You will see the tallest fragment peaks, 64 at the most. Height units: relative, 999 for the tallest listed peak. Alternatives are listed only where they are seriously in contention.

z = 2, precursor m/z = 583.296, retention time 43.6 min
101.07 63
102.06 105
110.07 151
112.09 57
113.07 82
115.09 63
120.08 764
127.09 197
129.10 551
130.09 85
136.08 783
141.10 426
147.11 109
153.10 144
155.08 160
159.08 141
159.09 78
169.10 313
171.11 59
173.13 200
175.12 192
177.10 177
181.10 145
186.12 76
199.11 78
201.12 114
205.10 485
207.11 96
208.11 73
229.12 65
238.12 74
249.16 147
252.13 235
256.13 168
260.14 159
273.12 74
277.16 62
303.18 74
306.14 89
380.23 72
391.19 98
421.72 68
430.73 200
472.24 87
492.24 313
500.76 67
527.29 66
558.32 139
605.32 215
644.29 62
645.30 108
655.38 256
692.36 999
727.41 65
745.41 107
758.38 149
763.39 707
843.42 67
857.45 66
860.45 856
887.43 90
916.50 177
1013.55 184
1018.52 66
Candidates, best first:
1) FGTPASLTTRD 99%
Formula: C50H80N14O18; Calculated mass: 1164.5775 Da; Intensity explained: 57%; Bond coverage: 8 of 10; Protein match: FYN-binding protein 1 (FYB1, O15117); Taxon: Homo sapiens; Observed mass: 1164.577 Da
Marked peaks:
692.36 → y6
860.45 → y8
120.08 → immonium F
763.39 → y7
205.10 → b2
141.10 → int. PA-CO
169.10 → int. PA
492.24 → y4
605.32 → y5
430.73 → y8++
173.13 → int. SL-CO
177.10 → a2
256.13 → int. GTP
181.10 → int. TP-H2O
159.08 → int. GT
201.12 → int. SL
391.19 → y3
306.14 → b3
472.24 → y9-H2O++
199.11 → int. TP
273.12 → y2-NH3
238.12 → int. GTP-H2O
421.72 → y8-H2O++
843.42 → y8-NH3
500.76 → y10-H2O++
1018.52 → y10
171.11 → int. TP-CO
112.09 → immonium R-NH3

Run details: Organism(s): Homo sapiens. Sample conditions: material: peripheral blood mononuclear cells; treatment: inflammatory stimulation plus dexamethasone; extract: nuclear proteins; method: Q Exactive LC-MS/MS. Frag. method: HCD.